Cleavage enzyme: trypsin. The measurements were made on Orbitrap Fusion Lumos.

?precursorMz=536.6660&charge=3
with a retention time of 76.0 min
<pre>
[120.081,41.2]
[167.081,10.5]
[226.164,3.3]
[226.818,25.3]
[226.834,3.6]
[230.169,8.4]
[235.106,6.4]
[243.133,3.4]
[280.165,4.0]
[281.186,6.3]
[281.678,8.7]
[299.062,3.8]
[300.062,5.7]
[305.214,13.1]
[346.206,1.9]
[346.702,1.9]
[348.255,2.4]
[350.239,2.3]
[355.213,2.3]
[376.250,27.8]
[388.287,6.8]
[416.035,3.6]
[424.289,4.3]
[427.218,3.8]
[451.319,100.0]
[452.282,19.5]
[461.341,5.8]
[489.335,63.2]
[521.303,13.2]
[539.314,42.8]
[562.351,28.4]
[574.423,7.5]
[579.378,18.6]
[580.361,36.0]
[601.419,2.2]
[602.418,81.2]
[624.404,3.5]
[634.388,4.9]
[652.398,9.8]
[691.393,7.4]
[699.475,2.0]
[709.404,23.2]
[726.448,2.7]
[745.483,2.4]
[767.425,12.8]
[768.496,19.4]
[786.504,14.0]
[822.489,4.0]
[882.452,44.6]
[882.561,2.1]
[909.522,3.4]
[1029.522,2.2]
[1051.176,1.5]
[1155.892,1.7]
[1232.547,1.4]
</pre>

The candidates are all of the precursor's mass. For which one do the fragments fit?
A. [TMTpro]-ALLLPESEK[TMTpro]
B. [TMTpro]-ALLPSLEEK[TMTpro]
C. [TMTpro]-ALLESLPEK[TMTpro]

Option B. Matched b and y fragment ions: 6 for A, 11 for B and 6 for C.

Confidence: 99%
Assigned peaks:
y1: 451.32
y1++: 226.16
y2: 580.36
y3: 709.40
y4: 822.49
y5: 909.52
b1: 376.25
b2: 489.34
b3: 602.42
b4: 699.48
b5: 786.50
y2-H2O: 562.35
y2-H2O++: 281.68
y3-H2O: 691.39
b5-H2O: 768.50
a1: 348.26
a2: 461.34
a3: 574.42
LE internal: 243.13
PSLE internal: 427.22
cleaved tag: 305.21